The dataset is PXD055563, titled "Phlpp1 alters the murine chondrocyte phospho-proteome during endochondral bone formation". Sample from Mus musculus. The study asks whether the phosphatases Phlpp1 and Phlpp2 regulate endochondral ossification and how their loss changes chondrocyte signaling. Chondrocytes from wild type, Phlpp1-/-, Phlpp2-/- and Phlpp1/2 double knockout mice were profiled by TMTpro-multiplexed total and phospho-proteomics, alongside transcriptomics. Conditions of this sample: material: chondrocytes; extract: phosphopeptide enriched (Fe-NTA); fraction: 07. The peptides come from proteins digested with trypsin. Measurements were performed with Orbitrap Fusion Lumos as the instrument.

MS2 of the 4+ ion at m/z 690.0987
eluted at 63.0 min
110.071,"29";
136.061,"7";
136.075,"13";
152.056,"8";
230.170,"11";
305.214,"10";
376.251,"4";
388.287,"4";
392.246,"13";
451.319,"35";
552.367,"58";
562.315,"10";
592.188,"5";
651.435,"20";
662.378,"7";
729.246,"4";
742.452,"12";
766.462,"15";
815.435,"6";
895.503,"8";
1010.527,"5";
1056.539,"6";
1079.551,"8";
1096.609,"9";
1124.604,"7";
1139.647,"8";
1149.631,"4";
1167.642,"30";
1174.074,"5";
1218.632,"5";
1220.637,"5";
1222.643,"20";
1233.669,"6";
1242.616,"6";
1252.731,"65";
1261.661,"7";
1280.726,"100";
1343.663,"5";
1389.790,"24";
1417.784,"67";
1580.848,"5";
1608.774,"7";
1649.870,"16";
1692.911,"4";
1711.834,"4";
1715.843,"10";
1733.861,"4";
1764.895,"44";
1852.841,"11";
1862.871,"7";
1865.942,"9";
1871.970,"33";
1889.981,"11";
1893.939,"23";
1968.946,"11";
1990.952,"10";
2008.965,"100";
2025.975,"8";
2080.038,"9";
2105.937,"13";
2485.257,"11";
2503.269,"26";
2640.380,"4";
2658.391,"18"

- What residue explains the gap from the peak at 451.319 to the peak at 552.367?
  Delta = 101.048; match: threonine (T) (residue mass 101.048).

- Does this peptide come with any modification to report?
  Affirmative: a TMTpro tag on the N-terminus, phosphorylation on S13 and a TMTpro tag on K19.

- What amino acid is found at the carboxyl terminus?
  The residue is lysine (K).

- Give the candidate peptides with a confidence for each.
  [TMTpro]-SPPRPSPGSLHYS[Phospho]DEDVTK[TMTpro] (near certain)

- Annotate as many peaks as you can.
  110.071 immonium H, 136.075 immonium Y, 305.214 cleaved tag, 392.246 b1, 451.319 y1, 552.367 y2, 651.435 y3, 742.452 b4, 766.462 y4, 895.503 y5, 1010.527 y6, 1079.551 y7-H3PO4, 1139.647 a9, 1149.631 b9-H2O, 1167.642 b9, 1242.616 y8-H3PO4, 1252.731 a10, 1280.726 b10, 1389.790 a11, 1417.784 b11, 1580.848 b12, 1649.870 b13-H3PO4, 1733.861 y13-H3PO4, 1764.895 b14-H3PO4, 1862.871 b14, 1893.939 b15-H3PO4, 2008.965 b16-H3PO4

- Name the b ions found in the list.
  b1, b4, b9, b10, b11, b12 and b14.

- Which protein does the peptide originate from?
  Protein sidekick-2 (Sdk2, Q6V4S5), residues 2018 to 2036.

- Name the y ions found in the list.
  y1, y2, y3, y4, y5 and y6.